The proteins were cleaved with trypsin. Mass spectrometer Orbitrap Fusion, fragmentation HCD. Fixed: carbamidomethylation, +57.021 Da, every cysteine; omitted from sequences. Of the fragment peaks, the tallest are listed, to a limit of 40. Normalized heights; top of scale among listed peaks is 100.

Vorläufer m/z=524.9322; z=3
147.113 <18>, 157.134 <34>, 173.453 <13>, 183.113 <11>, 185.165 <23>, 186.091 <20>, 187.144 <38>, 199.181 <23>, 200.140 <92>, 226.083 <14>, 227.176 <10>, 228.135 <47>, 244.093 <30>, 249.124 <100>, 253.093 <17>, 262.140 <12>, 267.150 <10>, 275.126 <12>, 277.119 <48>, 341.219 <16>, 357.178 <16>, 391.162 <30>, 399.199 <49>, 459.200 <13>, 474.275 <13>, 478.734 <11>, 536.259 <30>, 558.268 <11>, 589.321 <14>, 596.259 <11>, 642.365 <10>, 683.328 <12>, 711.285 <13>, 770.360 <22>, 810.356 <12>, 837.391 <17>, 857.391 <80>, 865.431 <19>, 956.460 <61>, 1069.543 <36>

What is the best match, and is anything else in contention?
FENIIVSSFHHDK (0.99)

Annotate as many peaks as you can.
  147.113 y_1
  199.181 II-CO internal
  200.140 NI-CO internal
  226.083 EN-H2O internal
  227.176 II internal
  228.135 NI internal
  244.093 EN internal
  249.124 a_2
  253.093 HD internal
  262.140 y_2
  275.126 HH internal
  277.119 b_2
  341.219 NII internal
  357.178 ENI internal
  391.162 b_3
  399.199 y_3
  459.200 SSFH internal
  478.734 y_8²⁺
  536.259 y_4
  683.328 y_5
  770.360 y_6
  857.391 y_7
  956.460 y_8
  1069.543 y_9

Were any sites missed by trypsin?
None present.

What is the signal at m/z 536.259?
The annotation at m/z 536.259 is y_4, which stands for the last 4 residues (HHDK), charge 1+.

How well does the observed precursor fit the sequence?
Referenced to the computed m/z of 524.9317, the error is +1.0 ppm.

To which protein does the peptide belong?
Glycerophosphodiester phosphodiesterase family protein (glpQ2, D5RDJ7), residues 136 to 148.